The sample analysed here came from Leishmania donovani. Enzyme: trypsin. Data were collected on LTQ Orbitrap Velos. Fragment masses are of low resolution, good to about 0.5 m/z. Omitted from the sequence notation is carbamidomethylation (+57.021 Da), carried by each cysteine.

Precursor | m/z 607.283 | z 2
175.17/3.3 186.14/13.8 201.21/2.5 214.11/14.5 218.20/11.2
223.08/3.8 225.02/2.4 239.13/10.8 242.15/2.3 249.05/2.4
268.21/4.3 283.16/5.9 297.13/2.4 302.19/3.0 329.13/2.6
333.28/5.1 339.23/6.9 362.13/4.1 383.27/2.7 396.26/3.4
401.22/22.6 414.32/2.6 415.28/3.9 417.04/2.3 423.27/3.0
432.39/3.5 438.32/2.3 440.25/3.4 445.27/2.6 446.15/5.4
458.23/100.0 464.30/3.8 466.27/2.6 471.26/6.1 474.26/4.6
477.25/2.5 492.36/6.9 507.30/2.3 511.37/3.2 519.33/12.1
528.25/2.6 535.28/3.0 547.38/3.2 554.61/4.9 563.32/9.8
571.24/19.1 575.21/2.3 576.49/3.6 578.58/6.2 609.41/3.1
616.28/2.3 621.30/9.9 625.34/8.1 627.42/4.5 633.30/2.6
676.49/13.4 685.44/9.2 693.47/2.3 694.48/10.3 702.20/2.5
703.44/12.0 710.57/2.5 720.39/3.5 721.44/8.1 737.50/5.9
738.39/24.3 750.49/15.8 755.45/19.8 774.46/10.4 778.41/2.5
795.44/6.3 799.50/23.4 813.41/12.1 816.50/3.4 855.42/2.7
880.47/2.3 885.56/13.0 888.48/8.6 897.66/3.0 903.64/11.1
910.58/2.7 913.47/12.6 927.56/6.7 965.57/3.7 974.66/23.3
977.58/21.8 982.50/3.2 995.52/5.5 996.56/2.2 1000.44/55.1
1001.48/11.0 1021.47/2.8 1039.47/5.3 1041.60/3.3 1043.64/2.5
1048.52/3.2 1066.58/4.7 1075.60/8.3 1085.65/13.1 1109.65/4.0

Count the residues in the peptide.
It has 10 residues.

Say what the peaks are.
* 175.17 = y1
* 401.22 = y3
* 621.30 = y5
* 750.49 = y6
* 913.47 = y7
* 1000.44 = y8
* 214.11 = b2
* 464.30 = b4
* 813.41 = b7
* 1039.47 = b9
* 383.27 = y3-H2O
* 982.50 = y8-H2O
* 283.16 = b3-H2O
* 446.15 = b4-H2O
* 575.21 = b5-H2O
* 633.30 = b6-NH3
* 795.44 = b7-H2O
* 1021.47 = b9-H2O
* 186.14 = a2
* 1001.48 = y8 isotope

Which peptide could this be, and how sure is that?
NVSYEGYPER - 0.99

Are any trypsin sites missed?
Count: 0.

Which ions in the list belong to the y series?
y1, y3, y5, y6, y7 and y8.

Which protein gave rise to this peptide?
WD domain, G-beta repeat family protein (CGC21_24535, A0A3S5H5M7), residues 14 to 23; number of other genes with the same peptide: 1.

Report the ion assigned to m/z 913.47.
mz=913.47; ion=y7; description=the last 7 residues (YEGYPER), charge 1+